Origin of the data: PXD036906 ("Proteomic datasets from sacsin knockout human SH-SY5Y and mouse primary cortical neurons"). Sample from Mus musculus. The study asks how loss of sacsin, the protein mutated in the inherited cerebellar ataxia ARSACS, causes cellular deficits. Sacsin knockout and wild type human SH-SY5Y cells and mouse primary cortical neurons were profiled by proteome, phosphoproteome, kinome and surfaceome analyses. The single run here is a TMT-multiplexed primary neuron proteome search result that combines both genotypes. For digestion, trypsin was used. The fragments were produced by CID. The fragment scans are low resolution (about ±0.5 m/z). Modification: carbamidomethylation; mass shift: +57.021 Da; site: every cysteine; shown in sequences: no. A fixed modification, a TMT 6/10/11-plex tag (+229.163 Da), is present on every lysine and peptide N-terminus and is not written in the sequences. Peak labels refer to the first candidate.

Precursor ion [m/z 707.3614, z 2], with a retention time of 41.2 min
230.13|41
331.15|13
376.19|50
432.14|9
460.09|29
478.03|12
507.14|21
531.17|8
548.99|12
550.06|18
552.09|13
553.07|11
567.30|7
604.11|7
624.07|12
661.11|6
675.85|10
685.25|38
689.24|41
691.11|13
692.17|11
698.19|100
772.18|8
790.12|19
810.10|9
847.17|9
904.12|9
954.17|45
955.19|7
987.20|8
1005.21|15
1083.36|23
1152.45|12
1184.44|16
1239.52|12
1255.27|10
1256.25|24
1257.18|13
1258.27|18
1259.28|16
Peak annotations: 567.30 y5 | 624.07 y6 | 810.10 y8 | 954.17 y10 | 478.03 y10^2+ | 1083.36 y11 | 331.15 b1 | 460.09 b2 | 604.11 b4 | 691.11 b5 | 790.12 b6 | 847.17 b7 | 904.12 b8 | 1005.21 b9 | 1152.45 b10 | 1239.52 b11 | 548.99 y5-18 | 550.06 y5-17 | 772.18 b6-18 | 987.20 b9-18 | 432.14 a2 | 698.19 p-18^2+ | 955.19 y10 M+1
Best match: TEGSSVGGTFSR, almost certain
Mods: only the fixed ones
Elemental formula: C56[13C]4H97N16[15N]O22
Monoisotopic mass: 1412.7099 Da
Precursor error: -1.1 ppm
Matched intensity: 54%
Order taken from the database: G3-S4